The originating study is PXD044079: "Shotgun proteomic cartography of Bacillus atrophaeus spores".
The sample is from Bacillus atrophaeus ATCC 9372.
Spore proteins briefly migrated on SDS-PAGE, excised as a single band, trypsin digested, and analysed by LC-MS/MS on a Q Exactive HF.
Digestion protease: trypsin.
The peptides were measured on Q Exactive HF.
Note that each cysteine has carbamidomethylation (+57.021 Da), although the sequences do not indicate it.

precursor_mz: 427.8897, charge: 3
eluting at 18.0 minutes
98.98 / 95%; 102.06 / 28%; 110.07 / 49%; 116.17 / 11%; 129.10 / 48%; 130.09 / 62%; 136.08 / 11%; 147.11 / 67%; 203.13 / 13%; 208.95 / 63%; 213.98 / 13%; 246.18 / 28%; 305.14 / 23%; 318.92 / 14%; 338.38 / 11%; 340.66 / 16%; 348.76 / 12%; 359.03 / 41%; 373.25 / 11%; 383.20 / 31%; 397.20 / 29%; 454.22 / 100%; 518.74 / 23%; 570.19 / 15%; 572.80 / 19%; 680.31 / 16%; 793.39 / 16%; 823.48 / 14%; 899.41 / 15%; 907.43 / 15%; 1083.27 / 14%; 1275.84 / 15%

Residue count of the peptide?
Residues: 11.

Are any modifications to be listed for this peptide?
Negative.

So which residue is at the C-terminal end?
Lysine, symbol K.

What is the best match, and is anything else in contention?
{"HAREDAINEVK": "99%"}

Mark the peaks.
102.06 is E immonium; 110.07 is H immonium; 129.10 is y1-H2O; 130.09 is y1-NH3; 147.11 is y1; 246.18 is y2; 305.14 is b5++; 340.66 is b6++; 397.20 is b7++; 454.22 is b8++; 518.74 is b9++; 572.80 is y10++; 680.31 is b6; 793.39 is b7; 907.43 is b8